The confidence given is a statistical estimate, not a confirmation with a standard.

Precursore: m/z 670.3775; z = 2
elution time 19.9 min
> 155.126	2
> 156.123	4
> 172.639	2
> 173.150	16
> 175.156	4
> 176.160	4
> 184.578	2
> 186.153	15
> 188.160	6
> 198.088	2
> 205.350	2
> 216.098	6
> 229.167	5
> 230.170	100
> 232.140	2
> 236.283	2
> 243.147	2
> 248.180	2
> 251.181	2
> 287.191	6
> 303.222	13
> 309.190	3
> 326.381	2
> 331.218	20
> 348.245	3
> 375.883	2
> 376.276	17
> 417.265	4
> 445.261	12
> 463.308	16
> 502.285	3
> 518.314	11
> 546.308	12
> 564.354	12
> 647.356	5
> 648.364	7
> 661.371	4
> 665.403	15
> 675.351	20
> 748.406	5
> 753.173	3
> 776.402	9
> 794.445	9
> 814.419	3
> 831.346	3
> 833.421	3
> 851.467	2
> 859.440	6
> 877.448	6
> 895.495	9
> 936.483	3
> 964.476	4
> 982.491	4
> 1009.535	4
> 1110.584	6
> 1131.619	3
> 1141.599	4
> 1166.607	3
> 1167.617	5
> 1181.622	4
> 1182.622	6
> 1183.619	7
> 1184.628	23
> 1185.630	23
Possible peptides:
1. [TMT6plex]-TNTETTSK[TMT6plex] (99%)
Modified residues: a TMT 6/10/11-plex tag on the N-terminus and a TMT 6/10/11-plex tag on K8
Theoretical neutral mass: 1338.7397 Da
Matched intensity: 62%
Neutral mass: 1338.740 Da
Fragment ions:
> 155.126	2 (?)
> 156.123	4 (?)
> 172.639	2 (?)
> 173.150	16 (?)
> 175.156	4 (?)
> 176.160	4 (?)
> 184.578	2 (?)
> 186.153	15 (?)
> 188.160	6 (?)
> 198.088	2 (int NT-H2O)
> 205.350	2 (?)
> 216.098	6 (int NT)
> 229.167	5 (?)
> 230.170	100 (intact tag)
> 232.140	2 (?)
> 236.283	2 (?)
> 243.147	2 (?)
> 248.180	2 (?)
> 251.181	2 (?)
> 287.191	6 (?)
> 303.222	13 (a1+)
> 309.190	3 (?)
> 326.381	2 (?)
> 331.218	20 (b1+)
> 348.245	3 (?)
> 375.883	2 (?)
> 376.276	17 (y1+)
> 417.265	4 (a2+)
> 445.261	12 (b2+)
> 463.308	16 (y2+)
> 502.285	3 (?)
> 518.314	11 (a3+)
> 546.308	12 (b3+)
> 564.354	12 (y3+)
> 647.356	5 (a4+)
> 648.364	7 (?)
> 661.371	4 (p-H2O++)
> 665.403	15 (y4+)
> 675.351	20 (b4+)
> 748.406	5 (a5+)
> 753.173	3 (?)
> 776.402	9 (b5+)
> 794.445	9 (y5+)
> 814.419	3 (?)
> 831.346	3 (?)
> 833.421	3 (?)
> 851.467	2 (?)
> 859.440	6 (b6-H2O+)
> 877.448	6 (b6+)
> 895.495	9 (y6+)
> 936.483	3 (a7+)
> 964.476	4 (b7+)
> 982.491	4 (?)
> 1009.535	4 (y7+)
> 1110.584	6 (?)
> 1131.619	3 (?)
> 1141.599	4 (?)
> 1166.607	3 (?)
> 1167.617	5 (?)
> 1181.622	4 (?)
> 1182.622	6 (?)
> 1183.619	7 (?)
> 1184.628	23 (?)
> 1185.630	23 (?)

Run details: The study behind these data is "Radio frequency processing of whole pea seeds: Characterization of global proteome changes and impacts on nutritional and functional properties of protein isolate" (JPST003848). Taxonomy: Lathyrus oleraceus subsp. oleraceus. Sample conditions: material: seed protein isolate. The enzyme used for digestion was trypsin. Measured on Q Exactive (HCD).